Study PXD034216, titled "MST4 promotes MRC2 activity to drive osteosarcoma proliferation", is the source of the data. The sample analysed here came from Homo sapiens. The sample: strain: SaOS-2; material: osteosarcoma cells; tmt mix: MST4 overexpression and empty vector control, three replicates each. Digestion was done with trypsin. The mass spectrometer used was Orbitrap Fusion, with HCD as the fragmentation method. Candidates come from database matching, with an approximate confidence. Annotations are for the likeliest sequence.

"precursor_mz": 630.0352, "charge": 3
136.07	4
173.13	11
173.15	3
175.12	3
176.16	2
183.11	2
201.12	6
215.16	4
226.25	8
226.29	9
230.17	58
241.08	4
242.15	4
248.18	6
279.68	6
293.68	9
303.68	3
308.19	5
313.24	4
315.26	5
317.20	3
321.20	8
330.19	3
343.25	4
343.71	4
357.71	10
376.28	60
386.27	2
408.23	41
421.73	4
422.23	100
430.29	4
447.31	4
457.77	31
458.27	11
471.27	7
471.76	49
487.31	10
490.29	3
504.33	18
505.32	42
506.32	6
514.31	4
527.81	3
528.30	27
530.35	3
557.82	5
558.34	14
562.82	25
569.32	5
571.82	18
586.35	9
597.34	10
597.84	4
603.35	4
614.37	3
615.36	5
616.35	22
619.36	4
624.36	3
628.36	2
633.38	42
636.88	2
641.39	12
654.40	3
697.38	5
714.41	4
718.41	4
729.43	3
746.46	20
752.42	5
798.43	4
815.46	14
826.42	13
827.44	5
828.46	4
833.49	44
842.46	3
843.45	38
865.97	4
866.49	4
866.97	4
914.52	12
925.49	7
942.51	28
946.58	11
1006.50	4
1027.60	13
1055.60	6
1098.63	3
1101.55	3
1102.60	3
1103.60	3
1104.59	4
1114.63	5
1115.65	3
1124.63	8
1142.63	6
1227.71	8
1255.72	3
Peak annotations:
376.28 → y1
505.32 → y2
633.38 → y3
746.46 → y4
833.49 → y5
946.58 → y6
386.27 → b1
586.35 → b3
293.68 → b3(2+)
714.41 → b4
357.71 → b4(2+)
843.45 → b5
422.23 → b5(2+)
942.51 → b6
471.76 → b6(2+)
1055.60 → b7
528.30 → b7(2+)
1142.63 → b8
571.82 → b8(2+)
1255.72 → b9
628.36 → b9(2+)
487.31 → y2-18
615.36 → y3-18
616.35 → y3-17
308.19 → y3-18(2+)
729.43 → y4-17
697.38 → b4-17
826.42 → b5-17
925.49 → b6-17
1124.63 → b8-18
562.82 → b8-18(2+)
619.36 → b9-18(2+)
815.46 → a5
1027.60 → a7
1114.63 → a8
624.36 → parent-17(3+)
173.13 → IS-28 internal
183.11 → IS-18 internal
201.12 → IS internal
242.15 → LQ internal
230.17 → cleaved tag
Proposed sequence: (tmt)-RAEQEVISLQEK(tmt)
Assignment confidence: 0.99
PTMs: a TMT 6/10/11-plex tag on the N-terminus and a TMT 6/10/11-plex tag on K12
Calculated mass: 1887.0831 Da
Share of listed intensity explained: 67%
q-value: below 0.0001
Protein match: Ecotropic viral integration site 5 protein homolog (EVI5, O60447)
Protein positions: 603-614
Species: Homo sapiens
Precursor neutral mass: 1887.084 Da
Residues the ladder does not order: A2-E3